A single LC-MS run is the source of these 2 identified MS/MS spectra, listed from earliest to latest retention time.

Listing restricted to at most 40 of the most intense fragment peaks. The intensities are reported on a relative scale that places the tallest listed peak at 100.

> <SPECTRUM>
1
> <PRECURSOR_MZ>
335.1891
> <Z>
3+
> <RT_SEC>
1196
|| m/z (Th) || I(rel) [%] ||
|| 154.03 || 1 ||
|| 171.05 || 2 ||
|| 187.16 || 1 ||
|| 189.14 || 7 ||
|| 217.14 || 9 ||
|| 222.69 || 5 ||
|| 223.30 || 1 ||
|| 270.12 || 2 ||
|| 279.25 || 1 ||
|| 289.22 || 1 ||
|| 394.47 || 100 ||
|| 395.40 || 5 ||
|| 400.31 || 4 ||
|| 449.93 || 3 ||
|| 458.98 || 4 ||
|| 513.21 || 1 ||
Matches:
* KSIALSDNR 85%
Assignments: y7++ = 394.47 | b4 = 400.31

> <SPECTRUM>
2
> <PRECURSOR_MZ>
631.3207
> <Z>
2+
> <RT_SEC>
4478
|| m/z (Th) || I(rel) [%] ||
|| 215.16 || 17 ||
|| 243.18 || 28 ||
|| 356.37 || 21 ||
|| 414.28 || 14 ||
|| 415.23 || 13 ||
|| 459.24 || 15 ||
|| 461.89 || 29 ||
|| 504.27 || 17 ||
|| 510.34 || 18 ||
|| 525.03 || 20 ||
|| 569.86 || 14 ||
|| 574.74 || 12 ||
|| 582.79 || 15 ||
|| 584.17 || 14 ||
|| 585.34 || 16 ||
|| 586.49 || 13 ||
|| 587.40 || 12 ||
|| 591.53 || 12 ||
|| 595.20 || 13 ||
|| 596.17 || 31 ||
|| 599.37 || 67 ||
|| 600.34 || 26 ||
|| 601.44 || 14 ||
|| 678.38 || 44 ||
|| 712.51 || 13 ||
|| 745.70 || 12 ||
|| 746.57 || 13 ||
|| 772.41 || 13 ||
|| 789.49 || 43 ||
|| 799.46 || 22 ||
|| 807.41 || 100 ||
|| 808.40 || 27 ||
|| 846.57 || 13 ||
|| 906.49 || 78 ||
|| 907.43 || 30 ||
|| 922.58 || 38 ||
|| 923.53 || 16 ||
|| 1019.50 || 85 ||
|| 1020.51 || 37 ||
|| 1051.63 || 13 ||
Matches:
* LEIVEC(pam)DLEK 90%
Assignments: a2 = 215.16 | b2 = 243.18 | b3 = 356.37 | y4 = 504.27 | y8++ = 510.34 | y9++ = 574.74 | y5 = 678.38 | y6 = 807.41 | y6 isotope = 808.40 | y7 = 906.49 | y7 isotope = 907.43 | y8 = 1019.50 | y8 isotope = 1020.51

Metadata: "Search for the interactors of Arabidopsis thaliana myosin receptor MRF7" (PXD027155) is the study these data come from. Material from Arabidopsis thaliana was analysed. Conditions of this sample: strain: Col-0; material: whole seedlings; genotype: overexpression of GFP-MRF7; treatment: GFP-Trap pull-down; time: 2 weeks; medium: half-strength MS agar; extract: GFP-Trap co-immunoprecipitate, in-gel trypsin digest. Proteolysis was carried out with trypsin. Mass spectrometer LTQ Orbitrap Velos, fragmentation CID. Expect fragment mass errors of up to 0.5 m/z.